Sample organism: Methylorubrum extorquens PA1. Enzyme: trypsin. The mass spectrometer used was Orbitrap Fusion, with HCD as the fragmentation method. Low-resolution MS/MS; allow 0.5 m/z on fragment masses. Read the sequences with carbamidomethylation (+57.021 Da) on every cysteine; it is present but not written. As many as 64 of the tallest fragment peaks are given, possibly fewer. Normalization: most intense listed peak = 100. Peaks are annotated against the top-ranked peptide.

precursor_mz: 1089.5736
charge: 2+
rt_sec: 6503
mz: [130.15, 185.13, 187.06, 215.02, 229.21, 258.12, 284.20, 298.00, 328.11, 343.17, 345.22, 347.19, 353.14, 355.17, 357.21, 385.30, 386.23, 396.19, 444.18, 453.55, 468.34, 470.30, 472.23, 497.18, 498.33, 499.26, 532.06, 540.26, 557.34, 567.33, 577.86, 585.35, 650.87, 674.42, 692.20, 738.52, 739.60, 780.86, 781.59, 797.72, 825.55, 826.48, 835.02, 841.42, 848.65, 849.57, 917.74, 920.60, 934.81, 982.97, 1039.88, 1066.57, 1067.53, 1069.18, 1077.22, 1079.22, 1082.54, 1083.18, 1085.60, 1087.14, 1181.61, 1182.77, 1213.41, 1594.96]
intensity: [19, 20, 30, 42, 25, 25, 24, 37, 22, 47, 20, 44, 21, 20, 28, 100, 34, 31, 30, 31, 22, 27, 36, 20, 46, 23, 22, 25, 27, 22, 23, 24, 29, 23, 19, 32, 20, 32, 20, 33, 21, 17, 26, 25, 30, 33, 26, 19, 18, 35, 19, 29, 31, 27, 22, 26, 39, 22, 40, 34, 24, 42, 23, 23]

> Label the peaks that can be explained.
mz,ion
347.19,y3 +VTK
848.65,y8
1066.57,y10 +FA
1181.61,y11 +D
982.97,y19++
215.02,b2 +DV
328.11,b3 +I
385.30,b4 +G
498.33,b5 +L
585.35,b6 +S
130.15,y1-NH3
567.33,b6-H2O
187.06,a2
357.21,a4
470.30,a5
557.34,a6
797.72,y15++ or b8
386.23,b4 iso1

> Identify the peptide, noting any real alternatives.
DVIGLSPDSIDFAGMSLIVTK
Estimated probability: 99%
Alternative assignments: none in contention